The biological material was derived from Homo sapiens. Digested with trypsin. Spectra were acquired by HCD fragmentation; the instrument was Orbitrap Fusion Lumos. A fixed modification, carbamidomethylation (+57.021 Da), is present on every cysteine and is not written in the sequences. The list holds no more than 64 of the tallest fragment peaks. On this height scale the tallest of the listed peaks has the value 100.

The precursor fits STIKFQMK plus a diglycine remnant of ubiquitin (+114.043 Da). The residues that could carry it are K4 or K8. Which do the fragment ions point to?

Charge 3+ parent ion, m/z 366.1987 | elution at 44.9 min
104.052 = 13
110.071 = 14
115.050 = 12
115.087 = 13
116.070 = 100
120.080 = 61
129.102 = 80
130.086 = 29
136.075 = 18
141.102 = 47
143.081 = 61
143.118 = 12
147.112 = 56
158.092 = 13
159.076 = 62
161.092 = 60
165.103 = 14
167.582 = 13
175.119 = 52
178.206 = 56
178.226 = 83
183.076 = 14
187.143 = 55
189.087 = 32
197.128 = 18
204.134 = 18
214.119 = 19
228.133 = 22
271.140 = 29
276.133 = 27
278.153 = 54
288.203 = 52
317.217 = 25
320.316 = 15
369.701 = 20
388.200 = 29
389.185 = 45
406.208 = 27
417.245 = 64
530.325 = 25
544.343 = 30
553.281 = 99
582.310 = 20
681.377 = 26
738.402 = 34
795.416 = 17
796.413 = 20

The answer is K4, corresponding to STIK[+114.0429]FQMK. With the modification on K4 there is a fit to y1 at 147.112, y2 at 278.153 and y4 at 553.281; with it on K8 there is not.

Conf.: confident
Fragment ions: 104.052: imm(M) | 120.080: imm(F) | 129.102: y1-H2O | 130.086: y1-NH3 | 147.112: y1 | 161.092: a2 | 189.087: b2 | 278.153: y2 | 388.200: y3-H2O | 389.185: y3-NH3 | 406.208: y3 | 553.281: y4 | 795.416: y5